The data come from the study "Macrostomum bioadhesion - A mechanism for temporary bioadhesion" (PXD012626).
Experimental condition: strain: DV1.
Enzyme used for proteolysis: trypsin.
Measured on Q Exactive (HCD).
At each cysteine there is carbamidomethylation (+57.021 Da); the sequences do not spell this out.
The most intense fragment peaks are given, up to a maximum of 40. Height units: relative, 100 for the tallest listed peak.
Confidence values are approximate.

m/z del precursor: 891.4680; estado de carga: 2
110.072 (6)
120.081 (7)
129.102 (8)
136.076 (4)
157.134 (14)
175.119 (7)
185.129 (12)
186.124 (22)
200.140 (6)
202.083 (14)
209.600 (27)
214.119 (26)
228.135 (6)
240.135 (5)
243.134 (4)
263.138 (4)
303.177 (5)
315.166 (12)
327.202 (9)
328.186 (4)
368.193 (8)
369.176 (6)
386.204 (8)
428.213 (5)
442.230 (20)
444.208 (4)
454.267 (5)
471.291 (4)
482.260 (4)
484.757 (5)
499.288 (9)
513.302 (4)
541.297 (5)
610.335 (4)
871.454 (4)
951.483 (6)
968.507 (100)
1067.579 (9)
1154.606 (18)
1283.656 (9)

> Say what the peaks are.
| m/z | ion |
|---|---|
| 968.507 | b10 |
| 1154.606 | y11 |
| 202.083 | int(SN) |
| 157.134 | a2 |
| 315.166 | int(LSN) |
| 185.129 | b2 |
| 499.288 | b5 |
| 1283.656 | y12 |
| 1067.579 | y10 |
| 386.204 | b4 |
| 368.193 | b4-18 |
| 175.119 | y1 |
| 120.081 | immonium F |
| 369.176 | b4-17 |
| 200.140 | int(NL-28) |
| 951.483 | b10-17 |
| 228.135 | int(NL) |
| 110.072 | immonium H |
| 484.757 | y9^2 |
| 303.177 | y2 |
| 482.260 | b5-17 |
| 471.291 | a5 |
| 444.208 | int(SNLE) |
| 871.454 | y8 |
| 243.134 | int(LE) |

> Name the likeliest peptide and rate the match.
ALSNLESVPGGFGHLQR, firm, 99%

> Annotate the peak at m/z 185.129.
What appears at m/z 185.129 is b2, namely the first 2 residues (AL), charge 1+.

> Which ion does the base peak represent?
The peak at m/z 968.507 is assigned to b10, which represents the first 10 residues (ALSNLESVPG), charge 1+.

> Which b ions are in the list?
b2, b4, b5 and b10.